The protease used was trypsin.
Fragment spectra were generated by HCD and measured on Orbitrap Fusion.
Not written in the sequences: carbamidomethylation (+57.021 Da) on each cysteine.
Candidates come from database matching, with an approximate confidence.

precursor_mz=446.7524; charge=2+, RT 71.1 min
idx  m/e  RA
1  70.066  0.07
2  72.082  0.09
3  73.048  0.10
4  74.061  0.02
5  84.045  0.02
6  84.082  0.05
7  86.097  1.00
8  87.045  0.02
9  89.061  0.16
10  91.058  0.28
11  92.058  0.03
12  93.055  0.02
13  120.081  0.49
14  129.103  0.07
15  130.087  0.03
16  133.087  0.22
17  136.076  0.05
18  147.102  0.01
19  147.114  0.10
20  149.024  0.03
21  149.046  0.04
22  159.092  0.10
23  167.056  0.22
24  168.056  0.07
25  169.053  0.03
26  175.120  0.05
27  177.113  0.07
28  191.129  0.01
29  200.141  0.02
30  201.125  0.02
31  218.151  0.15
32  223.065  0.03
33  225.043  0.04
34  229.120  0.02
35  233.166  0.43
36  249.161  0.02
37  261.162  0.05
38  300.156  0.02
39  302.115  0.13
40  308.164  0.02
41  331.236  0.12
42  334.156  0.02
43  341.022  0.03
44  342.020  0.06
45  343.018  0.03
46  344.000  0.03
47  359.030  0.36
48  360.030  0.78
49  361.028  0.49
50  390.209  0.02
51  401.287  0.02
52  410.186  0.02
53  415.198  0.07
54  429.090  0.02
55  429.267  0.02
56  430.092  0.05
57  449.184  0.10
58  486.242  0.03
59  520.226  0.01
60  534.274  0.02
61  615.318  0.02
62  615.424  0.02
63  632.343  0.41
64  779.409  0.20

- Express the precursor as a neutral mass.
  It is 891.490 Da, since (m/z − 1.00728) × 2 gives that value.

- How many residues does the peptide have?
  Length: 7 residues.

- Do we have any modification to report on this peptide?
  Modifications to report: none.

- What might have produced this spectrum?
  LFWDIAK (0.95)

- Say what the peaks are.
  147.114 (y1) | 218.151 (y2) | 331.236 (y3) | 632.343 (y5) | 779.409 (y6) | 390.209 (y6^2+) | 261.162 (b2) | 129.103 (y1-H2O) | 130.087 (y1-NH3) | 200.141 (y2-H2O) | 201.125 (y2-NH3) | 615.318 (y5-NH3) | 308.164 (y5-NH3^2+) | 233.166 (a2) | 229.120 (internal DI) | 300.156 (internal DIA) | 302.115 (internal WD) | 334.156 (internal FW) | 415.198 (internal WDI) | 449.184 (internal FWD) | 84.082 (imm K-NH3) | 86.097 (imm L/I) | 120.081 (imm F) | 159.092 (imm W)

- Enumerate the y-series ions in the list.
  y1, y2, y3, y5 and y6.